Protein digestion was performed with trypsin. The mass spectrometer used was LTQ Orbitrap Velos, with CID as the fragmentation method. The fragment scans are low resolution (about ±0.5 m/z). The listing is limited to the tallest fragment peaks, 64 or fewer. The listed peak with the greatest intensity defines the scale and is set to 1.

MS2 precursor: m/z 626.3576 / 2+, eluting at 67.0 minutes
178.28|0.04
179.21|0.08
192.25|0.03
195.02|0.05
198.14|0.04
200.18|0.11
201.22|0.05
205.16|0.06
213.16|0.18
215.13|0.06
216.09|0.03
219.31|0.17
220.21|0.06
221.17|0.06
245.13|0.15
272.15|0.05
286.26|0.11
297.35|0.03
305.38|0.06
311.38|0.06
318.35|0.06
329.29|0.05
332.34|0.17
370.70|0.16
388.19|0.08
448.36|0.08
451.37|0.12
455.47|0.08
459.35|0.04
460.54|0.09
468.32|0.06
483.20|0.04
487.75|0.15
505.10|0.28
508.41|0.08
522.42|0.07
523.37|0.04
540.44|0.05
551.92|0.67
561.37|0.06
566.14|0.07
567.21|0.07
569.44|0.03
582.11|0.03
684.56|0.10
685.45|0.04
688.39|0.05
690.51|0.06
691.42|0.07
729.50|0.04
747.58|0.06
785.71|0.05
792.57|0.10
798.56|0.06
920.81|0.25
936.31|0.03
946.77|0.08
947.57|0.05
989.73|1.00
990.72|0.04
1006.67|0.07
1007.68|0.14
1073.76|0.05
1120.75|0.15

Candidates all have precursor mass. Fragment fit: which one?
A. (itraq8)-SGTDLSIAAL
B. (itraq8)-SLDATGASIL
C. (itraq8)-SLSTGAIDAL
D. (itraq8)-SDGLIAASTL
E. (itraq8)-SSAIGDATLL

Option B, (itraq8)-SLDATGASIL. Matching b and y ions: 1 for A, 11 for B, 4 for C, 2 for D and 3 for E.

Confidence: 0.98
Peak identities:
m/z 245.13: y2
m/z 332.34: y3
m/z 460.54: y5
m/z 561.37: y6
m/z 691.42: b4
m/z 729.50: y8-H2O
m/z 747.58: y8
m/z 792.57: b5
m/z 920.81: b7
m/z 989.73: b8-H2O
m/z 990.72: b8-H2O M+1
m/z 1007.68: b8
m/z 1120.75: b9